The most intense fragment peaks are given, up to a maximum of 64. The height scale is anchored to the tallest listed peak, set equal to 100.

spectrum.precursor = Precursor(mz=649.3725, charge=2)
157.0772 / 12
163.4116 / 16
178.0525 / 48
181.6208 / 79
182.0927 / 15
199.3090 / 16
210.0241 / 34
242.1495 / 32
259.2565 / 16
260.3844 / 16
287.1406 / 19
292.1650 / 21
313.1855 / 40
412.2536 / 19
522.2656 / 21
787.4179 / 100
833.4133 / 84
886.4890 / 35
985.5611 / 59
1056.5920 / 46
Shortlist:
  AAVAVVPLVSEDK [0.90]
Calculated mass: 1296.7289 Da
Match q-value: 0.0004
Taxon: Homo sapiens
Neutral mass: 1296.730 Da
Stretches of unproven order: A1-V3, P7-K13
What each peak is:
- 242.1495: b3
- 313.1855: b4
- 412.2536: b5
- 787.4179: y7
- 886.4890: y8
- 985.5611: y9
- 1056.5920: y10

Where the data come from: Species: Homo sapiens. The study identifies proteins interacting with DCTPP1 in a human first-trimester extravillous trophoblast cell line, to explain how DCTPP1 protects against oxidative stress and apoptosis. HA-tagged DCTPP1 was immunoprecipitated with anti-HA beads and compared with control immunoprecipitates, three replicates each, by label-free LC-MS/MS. Protein digestion was performed with trypsin. Instrument | Orbitrap Eclipse. Fragment m/z values are singly charged equivalents where a charge could be assigned, and as recorded otherwise.